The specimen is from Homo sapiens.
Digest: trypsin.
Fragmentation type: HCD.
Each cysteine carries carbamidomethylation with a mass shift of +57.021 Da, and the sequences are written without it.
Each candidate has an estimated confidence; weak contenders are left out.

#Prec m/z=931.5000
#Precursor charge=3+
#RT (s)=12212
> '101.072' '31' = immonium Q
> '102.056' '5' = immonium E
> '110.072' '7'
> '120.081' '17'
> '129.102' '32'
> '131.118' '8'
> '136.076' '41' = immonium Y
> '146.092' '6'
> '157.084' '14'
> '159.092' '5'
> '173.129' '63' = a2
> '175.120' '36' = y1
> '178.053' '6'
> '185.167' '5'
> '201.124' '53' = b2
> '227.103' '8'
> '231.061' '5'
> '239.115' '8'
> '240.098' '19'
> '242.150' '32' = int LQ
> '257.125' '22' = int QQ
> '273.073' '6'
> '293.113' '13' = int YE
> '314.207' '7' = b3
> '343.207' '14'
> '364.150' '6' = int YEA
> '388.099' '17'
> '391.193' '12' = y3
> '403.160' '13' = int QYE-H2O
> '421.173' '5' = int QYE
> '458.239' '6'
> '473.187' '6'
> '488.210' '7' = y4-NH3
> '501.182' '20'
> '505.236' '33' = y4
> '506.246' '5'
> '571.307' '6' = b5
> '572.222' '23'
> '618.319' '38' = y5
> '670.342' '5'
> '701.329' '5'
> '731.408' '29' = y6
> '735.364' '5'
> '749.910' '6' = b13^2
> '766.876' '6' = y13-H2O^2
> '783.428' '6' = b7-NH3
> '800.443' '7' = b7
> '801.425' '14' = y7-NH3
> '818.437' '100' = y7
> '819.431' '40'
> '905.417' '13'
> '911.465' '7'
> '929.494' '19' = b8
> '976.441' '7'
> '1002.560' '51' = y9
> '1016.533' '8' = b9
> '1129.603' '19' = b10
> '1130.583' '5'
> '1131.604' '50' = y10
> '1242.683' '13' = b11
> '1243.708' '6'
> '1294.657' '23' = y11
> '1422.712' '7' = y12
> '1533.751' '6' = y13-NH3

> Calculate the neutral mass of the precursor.
Multiplying (m/z − 1.00728) by 3 gives a neutral mass of 2791.478 Da.

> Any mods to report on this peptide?
No reportable modification.

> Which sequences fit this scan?
* TVLQEKTESLIQQYEAISLLNSER: probable, 90%

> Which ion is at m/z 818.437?
The peak at m/z 818.437 belongs to y7, i.e. the last 7 residues (SLLNSER), charge 1+.

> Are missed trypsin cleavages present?
1, after K6.